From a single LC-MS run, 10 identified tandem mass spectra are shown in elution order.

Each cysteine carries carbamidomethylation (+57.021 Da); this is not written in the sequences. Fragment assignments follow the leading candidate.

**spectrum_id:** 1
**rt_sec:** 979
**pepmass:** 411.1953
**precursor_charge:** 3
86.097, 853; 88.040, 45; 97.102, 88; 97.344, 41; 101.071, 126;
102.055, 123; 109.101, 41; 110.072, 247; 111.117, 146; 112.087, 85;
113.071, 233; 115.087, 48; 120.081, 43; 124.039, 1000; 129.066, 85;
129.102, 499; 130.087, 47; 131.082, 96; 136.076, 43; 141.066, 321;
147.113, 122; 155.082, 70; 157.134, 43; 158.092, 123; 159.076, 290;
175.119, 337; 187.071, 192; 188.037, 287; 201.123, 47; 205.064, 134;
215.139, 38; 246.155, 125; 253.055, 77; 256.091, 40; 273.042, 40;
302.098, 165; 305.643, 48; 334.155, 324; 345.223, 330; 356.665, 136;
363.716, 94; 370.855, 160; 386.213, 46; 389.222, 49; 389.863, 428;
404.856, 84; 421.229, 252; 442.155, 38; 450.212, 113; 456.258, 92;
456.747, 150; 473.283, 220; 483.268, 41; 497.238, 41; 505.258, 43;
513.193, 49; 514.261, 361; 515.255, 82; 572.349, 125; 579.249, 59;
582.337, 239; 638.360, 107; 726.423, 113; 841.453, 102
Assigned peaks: 175.119 (y1+ +R) | 246.155 (y2+ +A) | 345.223 (y3+ +V) | 158.092 (y1-NH3+) | 101.071 (a1+) | 88.040 (Imm-D) | 102.055 (Imm-E) | 112.087 (Imm-R-NH3)
Peptide call: QEDWQEAVAR
Reliability: high, 90%
Modified residues: none
Formula: C52H78N16O19
Theoretical neutral mass: 1230.5629 Da
Error: +0.9 ppm
Order not fixed by the main ion series: Q1-A7

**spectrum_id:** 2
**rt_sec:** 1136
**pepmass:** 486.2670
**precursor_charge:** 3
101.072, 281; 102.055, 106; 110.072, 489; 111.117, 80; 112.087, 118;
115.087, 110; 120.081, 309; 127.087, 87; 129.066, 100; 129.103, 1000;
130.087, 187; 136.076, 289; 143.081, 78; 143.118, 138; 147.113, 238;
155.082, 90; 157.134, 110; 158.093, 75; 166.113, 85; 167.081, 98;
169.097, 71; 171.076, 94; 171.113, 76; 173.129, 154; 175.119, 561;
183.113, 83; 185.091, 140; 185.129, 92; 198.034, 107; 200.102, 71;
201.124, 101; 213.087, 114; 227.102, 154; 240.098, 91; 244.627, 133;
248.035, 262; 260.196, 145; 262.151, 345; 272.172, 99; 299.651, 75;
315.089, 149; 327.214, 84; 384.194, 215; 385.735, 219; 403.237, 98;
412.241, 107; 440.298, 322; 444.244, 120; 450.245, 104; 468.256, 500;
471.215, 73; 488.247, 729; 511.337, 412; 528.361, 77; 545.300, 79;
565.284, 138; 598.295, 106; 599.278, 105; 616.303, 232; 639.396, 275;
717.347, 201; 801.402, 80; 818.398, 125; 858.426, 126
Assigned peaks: 175.119 (y1+ +R) | 262.151 (y2+ +S) | 488.247 (y4+ +PE) | 244.627 (y4++) | 616.303 (y5+ +Q) | 717.347 (y6+ +T) | 818.398 (y7+ +T) | 327.214 (b3+ +RAV) | 440.298 (b4+ +L) | 511.337 (b5+ +A) | 639.396 (b6+ +Q) | 158.093 (y1-NH3+) | 471.215 (y4-NH3+) | 598.295 (y5-H2O+) | 599.278 (y5-NH3+) | 299.651 (y5-H2O++) | 412.241 (b8-H2O++) | 101.072 (Imm-Q) | 102.055 (Imm-E) | 112.087 (Imm-R-NH3)
Peptide call: RAVLAQTTQPESR
Reliability: very high, 99%
Modified residues: none
Formula: C60H105N21O21
Theoretical neutral mass: 1455.7794 Da
Error: -0.2 ppm
Order not fixed by the main ion series: R1-V3, P10-E11

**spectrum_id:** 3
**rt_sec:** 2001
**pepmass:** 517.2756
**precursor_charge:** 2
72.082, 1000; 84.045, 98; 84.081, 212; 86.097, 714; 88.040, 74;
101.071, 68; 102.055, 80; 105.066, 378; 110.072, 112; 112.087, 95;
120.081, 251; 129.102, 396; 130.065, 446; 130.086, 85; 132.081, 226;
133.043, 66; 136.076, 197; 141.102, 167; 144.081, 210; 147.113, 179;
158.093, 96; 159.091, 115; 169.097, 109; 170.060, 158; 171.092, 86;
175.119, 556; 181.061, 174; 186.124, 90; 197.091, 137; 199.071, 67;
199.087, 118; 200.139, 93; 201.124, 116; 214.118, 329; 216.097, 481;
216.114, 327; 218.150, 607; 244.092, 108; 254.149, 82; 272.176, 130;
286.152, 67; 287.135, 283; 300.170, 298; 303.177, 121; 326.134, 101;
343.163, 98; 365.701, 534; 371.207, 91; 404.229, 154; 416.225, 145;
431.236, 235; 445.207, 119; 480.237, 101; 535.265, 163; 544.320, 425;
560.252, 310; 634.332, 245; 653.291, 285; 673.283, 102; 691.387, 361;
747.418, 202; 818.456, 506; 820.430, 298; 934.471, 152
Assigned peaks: 175.119 (y1+ +R) | 535.265 (y4+ +CSI) | 634.332 (y5+ +V) | 747.418 (y6+ +L) | 818.456 (y7+ +A) | 216.097 (b2+ +SQ) | 287.135 (b3+ +A) | 158.093 (y1-NH3+) | 365.701 (y6-NH3++) | 199.071 (b2-NH3+) | 72.082 (Imm-V) | 84.045 (Imm-Q-NH3) | 86.097 (Imm-L/I) | 101.071 (Imm-Q) | 112.087 (Imm-R-NH3) | 133.043 (Imm-C(cam))
Peptide call: SQALVCSIR
Reliability: high, 90%
Modified residues: only the fixed ones
Formula: C42H76N14O14S
Theoretical neutral mass: 1032.5386 Da
Error: -1.9 ppm
Order not fixed by the main ion series: S1-Q2, C6-I8
Likely also present: VNEFLQQR/2 at m/z 517.27, with 214.118 (b2+) | 303.177 (y2+) | 343.163 (b3+) | 431.236 (y3+) | 544.320 (y4+) | 691.387 (y5+) | 820.430 (y6+) | 934.471 (y7+)

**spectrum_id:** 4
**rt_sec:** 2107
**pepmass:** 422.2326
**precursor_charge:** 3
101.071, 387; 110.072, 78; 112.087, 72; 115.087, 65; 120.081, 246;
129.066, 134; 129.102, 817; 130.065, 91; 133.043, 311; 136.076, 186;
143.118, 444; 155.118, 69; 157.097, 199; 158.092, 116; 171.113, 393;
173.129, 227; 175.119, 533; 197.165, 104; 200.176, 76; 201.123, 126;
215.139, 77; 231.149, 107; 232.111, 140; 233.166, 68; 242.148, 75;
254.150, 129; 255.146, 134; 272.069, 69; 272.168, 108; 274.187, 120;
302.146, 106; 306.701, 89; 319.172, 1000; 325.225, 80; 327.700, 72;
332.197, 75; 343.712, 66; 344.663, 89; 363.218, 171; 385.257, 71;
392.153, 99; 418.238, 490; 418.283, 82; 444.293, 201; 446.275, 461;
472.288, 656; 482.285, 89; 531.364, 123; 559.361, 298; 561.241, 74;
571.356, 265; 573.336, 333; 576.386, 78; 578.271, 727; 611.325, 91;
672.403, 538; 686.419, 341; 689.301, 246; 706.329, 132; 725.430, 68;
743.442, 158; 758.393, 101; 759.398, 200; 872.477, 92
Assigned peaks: 175.119 (y1+ +R) | 319.172 (y3+ +GS) | 418.238 (y4+ +V) | 578.271 (y5+ +C) | 706.329 (y6+ +Q) | 446.275 (b4+) | 559.361 (b5+ +I) | 158.092 (y1-NH3+) | 302.146 (y3-NH3+) | 561.241 (y5-NH3+) | 689.301 (y6-NH3+) | 344.663 (y6-H2O++) | 200.176 (a2+) | 418.283 (a4+) | 531.364 (a5+) | 332.197 (int. AFI) | 101.071 (Imm-Q) | 112.087 (Imm-R-NH3) | 120.081 (Imm-F) | 133.043 (Imm-C(cam))
Peptide call: KVAFIQCVGSR
Reliability: very high, 99%
Modified residues: only the fixed ones
Formula: C55H93N17O15S
Theoretical neutral mass: 1263.6758 Da
Error: +0.2 ppm
Order not fixed by the main ion series: K1-F4, G9-S10

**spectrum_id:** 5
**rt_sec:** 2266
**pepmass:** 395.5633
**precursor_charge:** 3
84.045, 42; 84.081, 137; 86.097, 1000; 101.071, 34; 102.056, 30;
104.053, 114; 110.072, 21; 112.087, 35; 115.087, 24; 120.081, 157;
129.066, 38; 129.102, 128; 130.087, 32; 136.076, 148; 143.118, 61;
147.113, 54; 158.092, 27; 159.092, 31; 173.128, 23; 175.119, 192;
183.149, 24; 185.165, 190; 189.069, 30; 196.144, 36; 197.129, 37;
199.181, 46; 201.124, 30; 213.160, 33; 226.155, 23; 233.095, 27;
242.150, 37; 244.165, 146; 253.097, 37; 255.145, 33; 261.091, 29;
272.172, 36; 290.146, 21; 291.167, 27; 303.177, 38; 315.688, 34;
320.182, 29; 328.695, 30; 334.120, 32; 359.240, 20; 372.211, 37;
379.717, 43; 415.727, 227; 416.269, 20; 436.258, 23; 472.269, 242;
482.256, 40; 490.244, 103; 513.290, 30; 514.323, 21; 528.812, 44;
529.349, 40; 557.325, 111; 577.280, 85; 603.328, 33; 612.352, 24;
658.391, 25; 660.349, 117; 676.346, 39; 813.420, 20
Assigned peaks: 175.119 (y1+ +R) | 290.146 (y2+ +D) | 328.695 (y5++ +PLR) | 372.211 (y6++ +S) | 415.727 (y7++ +S) | 472.269 (y8++ +L) | 528.812 (y9++ +L) | 557.325 (y10++ +G) | 129.066 (b2+ +AG) | 242.150 (b3+ +L) | 158.092 (y1-NH3+) | 320.182 (y5-NH3++) | 813.420 (y7-NH3+) | 101.071 (a2+) | 173.128 (int. LS-CO) | 201.124 (int. LS) | 86.097 (Imm-L/I) | 112.087 (Imm-R-NH3)
Peptide call: AGLLSSPLRDR
Reliability: very high, 99%
Modified residues: none
Formula: C50H89N17O16
Theoretical neutral mass: 1183.6673 Da
Error: +0.6 ppm
Order not fixed by the main ion series: P7-R9

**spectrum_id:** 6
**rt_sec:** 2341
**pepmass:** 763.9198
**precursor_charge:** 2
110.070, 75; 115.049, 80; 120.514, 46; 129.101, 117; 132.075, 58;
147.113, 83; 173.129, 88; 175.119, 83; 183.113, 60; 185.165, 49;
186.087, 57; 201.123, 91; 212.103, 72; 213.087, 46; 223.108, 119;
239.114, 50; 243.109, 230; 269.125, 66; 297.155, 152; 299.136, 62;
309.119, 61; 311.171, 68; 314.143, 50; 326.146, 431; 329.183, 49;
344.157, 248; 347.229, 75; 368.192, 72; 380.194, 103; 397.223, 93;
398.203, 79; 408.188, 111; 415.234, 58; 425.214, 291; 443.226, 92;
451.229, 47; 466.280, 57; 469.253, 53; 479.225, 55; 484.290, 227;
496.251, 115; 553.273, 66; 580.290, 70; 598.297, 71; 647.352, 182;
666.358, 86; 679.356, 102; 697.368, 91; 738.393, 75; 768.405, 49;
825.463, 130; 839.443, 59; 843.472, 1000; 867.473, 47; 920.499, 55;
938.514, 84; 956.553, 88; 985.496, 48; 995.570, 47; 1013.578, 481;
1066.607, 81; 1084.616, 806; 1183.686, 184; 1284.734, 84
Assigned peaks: 147.113 (y1+ +K) | 347.229 (y3+ +TV) | 484.290 (y4+ +H) | 647.352 (y5+ +Y) | 843.472 (y7+ +PV) | 956.553 (y8+ +I) | 1013.578 (y9+ +G) | 1084.616 (y10+ +A) | 1183.686 (y11+ +V) | 1284.734 (y12+ +T) | 115.049 (b2+ +GG) | 243.109 (b3+ +Q) | 344.157 (b4+ +T) | 443.226 (b5+ +V) | 129.101 (y1-H2O+) | 466.280 (y4-H2O+) | 825.463 (y7-H2O+) | 995.570 (y9-H2O+) | 1066.607 (y10-H2O+) | 326.146 (b4-H2O+) | 425.214 (b5-H2O+) | 496.251 (b6-H2O+) | 553.273 (b7-H2O+) | 666.358 (b8-H2O+) | 173.129 (int. TV-CO) | 183.113 (int. TV-H2O) | 186.087 (int. GQ) | 201.123 (int. TV) | 239.114 (int. HT) | 311.171 (int. QTV-H2O) | 329.183 (int. QTV) | 598.297 (int. PVYHT) | 697.368 (int. PVYHTV) | 110.070 (Imm-H)
Peptide call: GGQTVAGIPVYHTVK
Reliability: very high, 99%
Modified residues: none
Formula: C69H111N19O20
Theoretical neutral mass: 1525.8253 Da
Error: -0.2 ppm
Order not fixed by the main ion series: P9-V10, T13-V14

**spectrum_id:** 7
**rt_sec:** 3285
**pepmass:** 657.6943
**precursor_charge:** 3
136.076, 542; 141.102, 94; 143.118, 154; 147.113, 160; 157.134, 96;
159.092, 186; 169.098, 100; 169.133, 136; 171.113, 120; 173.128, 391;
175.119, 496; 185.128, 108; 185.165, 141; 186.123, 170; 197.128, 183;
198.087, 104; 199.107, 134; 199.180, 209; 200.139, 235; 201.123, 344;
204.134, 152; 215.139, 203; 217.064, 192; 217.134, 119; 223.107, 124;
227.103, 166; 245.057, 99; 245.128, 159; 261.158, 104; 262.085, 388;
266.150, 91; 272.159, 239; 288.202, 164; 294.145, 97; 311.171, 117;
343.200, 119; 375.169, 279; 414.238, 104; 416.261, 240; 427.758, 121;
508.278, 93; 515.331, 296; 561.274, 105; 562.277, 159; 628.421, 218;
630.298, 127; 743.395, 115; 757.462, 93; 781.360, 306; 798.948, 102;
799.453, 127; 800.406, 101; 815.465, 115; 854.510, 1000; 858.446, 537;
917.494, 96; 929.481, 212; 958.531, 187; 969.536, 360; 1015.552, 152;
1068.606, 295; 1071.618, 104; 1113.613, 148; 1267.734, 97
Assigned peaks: 175.119 (y1+ +R) | 416.261 (y4+ +AAV) | 515.331 (y5+ +V) | 757.462 (y7+ +EI) | 854.510 (y8+ +P) | 427.758 (y8++) | 969.536 (y9+ +D) | 1068.606 (y10+ +V) | 1267.734 (y12+ +AK) | 798.948 (y15++ +ETV) | 262.085 (b2+ +M[Oxidation]N) | 375.169 (b3+ +L) | 198.087 (b2-CH4SO+) | 245.057 (b2-NH3+) | 311.171 (b3-CH4SO+) | 272.159 (int. TVA) | 343.200 (int. KVD) | 414.238 (int. AKVD) | 799.453 (y15++ M+1)
Peptide call: M[Oxidation]NLETVAKVDPEIVAAVR
Reliability: high, 90%
Modified residues: oxidation on M1
Formula: C85H147N23O28S
Theoretical neutral mass: 1970.0507 Da
Error: +5.3 ppm
Order not fixed by the main ion series: M1-N2, E4-V6, A7-K8, E12-I13, A15-V17

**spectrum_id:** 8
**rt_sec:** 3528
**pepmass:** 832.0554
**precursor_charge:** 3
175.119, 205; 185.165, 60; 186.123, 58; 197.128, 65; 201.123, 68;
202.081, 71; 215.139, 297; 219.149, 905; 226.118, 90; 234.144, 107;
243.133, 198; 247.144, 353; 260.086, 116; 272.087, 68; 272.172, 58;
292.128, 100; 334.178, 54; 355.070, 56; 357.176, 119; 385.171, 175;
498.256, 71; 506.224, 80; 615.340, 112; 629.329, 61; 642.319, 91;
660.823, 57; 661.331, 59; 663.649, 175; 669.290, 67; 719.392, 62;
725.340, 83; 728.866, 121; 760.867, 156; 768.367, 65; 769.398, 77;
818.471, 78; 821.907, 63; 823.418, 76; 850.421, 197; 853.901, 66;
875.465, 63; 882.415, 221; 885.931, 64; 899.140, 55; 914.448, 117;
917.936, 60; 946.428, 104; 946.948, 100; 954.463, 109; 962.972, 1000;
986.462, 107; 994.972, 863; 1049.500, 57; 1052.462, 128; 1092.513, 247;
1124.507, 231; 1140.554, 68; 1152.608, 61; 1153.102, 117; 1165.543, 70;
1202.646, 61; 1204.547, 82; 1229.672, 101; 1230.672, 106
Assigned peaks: 175.119 (y1+ +R) | 660.823 (y11++) | 725.340 (y12++ +E) | 760.867 (y13++ +A) | 853.901 (y14++ +W) | 882.415 (y15++ +G) | 917.936 (y16++ +A) | 994.972 (y18++ +PG) | 247.144 (b2+ +FV) | 334.178 (b3+ +S) | 506.224 (b5+ +GD) | 1204.547 (y10-NH3+) | 728.866 (y13-CH4SO++) | 821.907 (y14-CH4SO++) | 850.421 (y15-CH4SO++) | 885.931 (y16-CH4SO++) | 962.972 (y18-CH4SO++) | 986.462 (y18-NH3++) | 1165.543 (y22-NH3++) | 219.149 (a2+) | 226.118 (int. PGA) | 260.086 (int. SGD) | 661.331 (y11++ M+1)
Peptide call: FVSGDPGAGWAEVPAM[Oxidation]AFENNRR
Reliability: very high, 98%
Modified residues: oxidation on M16
Formula: C109H160N32O34S
Theoretical neutral mass: 2493.1495 Da
Error: -2.1 ppm
Order not fixed by the main ion series: F1-V2, G4-D5, P6-G7, V13-R22

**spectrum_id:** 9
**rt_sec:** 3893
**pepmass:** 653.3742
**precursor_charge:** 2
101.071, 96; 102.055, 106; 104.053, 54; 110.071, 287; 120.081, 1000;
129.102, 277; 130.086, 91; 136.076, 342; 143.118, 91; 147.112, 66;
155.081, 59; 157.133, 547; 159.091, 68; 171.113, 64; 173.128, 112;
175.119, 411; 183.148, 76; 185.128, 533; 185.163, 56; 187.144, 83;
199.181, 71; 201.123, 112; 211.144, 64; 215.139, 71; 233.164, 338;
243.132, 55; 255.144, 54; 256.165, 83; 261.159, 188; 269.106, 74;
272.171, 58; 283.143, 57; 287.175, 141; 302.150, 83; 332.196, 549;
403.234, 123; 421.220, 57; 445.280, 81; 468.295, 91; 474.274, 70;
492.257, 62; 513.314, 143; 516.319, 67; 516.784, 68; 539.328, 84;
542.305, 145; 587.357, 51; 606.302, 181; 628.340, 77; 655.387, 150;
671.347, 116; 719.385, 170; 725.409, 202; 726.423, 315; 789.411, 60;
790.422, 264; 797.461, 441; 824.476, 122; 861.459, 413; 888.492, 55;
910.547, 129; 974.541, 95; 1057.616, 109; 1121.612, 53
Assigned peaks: 175.119 (y1+ +R) | 421.220 (y3+ +VM[Oxidation]) | 492.257 (y4+ +A) | 606.302 (y5+ +N) | 719.385 (y6+ +L) | 790.422 (y7+ +A) | 861.459 (y8+ +A) | 974.541 (y9+ +I) | 1121.612 (y10+ +F) | 185.128 (b2+ +AI) | 332.196 (b3+ +F) | 445.280 (b4+ +I) | 516.319 (b5+ +A) | 587.357 (b6+ +A) | 542.305 (y5-CH4SO+) | 655.387 (y6-CH4SO+) | 726.423 (y7-CH4SO+) | 910.547 (y9-CH4SO+) | 1057.616 (y10-CH4SO+) | 797.461 (b8-NH3+) | 157.133 (a2+) | 143.118 (int. AV-CO) | 171.113 (int. AV) | 233.164 (int. IF-CO) | 256.165 (int. IAA) | 261.159 (int. IF) | 403.234 (int. FIAA) | 104.053 (Imm-M) | 120.081 (Imm-F)
Peptide call: AIFIAALNAVM[Oxidation]R
Reliability: very high, 99%
Modified residues: oxidation on M11
Formula: C59H100N16O15S
Theoretical neutral mass: 1304.7275 Da
Error: +4.9 ppm
Order not fixed by the main ion series: A1-I2, V10-M11
Likely also present: ATFYVWAPVPR/2 at m/z 653.85, with 272.171 (y2+) | 468.295 (y4+) | 539.328 (y5+) | 725.409 (y6+) | 824.476 (y7+)

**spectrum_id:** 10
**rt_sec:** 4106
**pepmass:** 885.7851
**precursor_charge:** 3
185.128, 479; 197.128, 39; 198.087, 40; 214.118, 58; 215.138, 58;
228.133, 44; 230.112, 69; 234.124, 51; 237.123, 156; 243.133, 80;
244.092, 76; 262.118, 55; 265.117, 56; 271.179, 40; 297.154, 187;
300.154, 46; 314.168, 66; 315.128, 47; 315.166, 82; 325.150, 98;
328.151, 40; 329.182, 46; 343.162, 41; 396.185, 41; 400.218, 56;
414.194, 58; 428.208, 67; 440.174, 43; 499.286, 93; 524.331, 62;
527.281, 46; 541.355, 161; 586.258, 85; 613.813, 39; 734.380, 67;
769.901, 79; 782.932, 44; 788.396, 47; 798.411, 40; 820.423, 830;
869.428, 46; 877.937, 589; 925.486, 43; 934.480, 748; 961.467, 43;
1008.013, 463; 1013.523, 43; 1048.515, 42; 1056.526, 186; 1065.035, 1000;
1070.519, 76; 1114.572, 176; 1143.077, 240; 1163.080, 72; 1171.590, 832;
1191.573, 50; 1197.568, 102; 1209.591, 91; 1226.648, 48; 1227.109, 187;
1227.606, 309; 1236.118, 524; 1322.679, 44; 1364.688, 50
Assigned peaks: 541.355 (y4+) | 271.179 (y4++) | 613.813 (y9++) | 734.380 (y11++ +QI) | 769.901 (y12++ +A) | 820.423 (y13++ +T) | 877.937 (y14++ +D) | 934.480 (y15++ +I) | 1008.013 (y16++ +F) | 1065.035 (y17++ +N) | 1114.572 (y18++ +V) | 1143.077 (y19++ +G) | 1171.590 (y20++ +G) | 1236.118 (y21++ +E) | 185.128 (b2+ +AL) | 314.168 (b3+ +E) | 428.208 (b5+ +GG) | 527.281 (b6+ +V) | 788.396 (b8+ +NF) | 524.331 (y4-NH3+) | 1209.591 (y9-NH3+) | 1322.679 (y10-NH3+) | 869.428 (y14-NH3++) | 1056.526 (y17-NH3++) | 1163.080 (y20-NH3++) | 1227.109 (y21-H2O++) | 1227.606 (y21-NH3++) | 400.218 (a5+) | 499.286 (a6+) | 214.118 (int. VN) | 215.138 (int. LE-CO) | 234.124 (int. NF-CO) | 237.123 (int. TY-CO) | 243.133 (int. LE) | 244.092 (int. EGG) | 262.118 (int. NF) | 265.117 (int. TY) | 300.154 (int. LEG) | 343.162 (int. EGGV)
Peptide call: ALEGGVNFIDTAQIYETYEPIRR
Reliability: very high, 99%
Modified residues: none
Formula: C119H183N31O38
Theoretical neutral mass: 2654.3340 Da
Error: -0.2 ppm
Order not fixed by the main ion series: A1-L2, Q13-I14, Y15-E19, P20-R23

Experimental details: Source organism: Moorella thermoacetica ATCC 39073. Sample details: strain: ATCC 39073; material: spores; treatment: sporulation at 55 °C; medium: meat liver agar; extract: total spore protein extract. The sample was digested using trypsin. The peptide ions were fragmented by HCD; the mass spectrometer was Exactive Plus.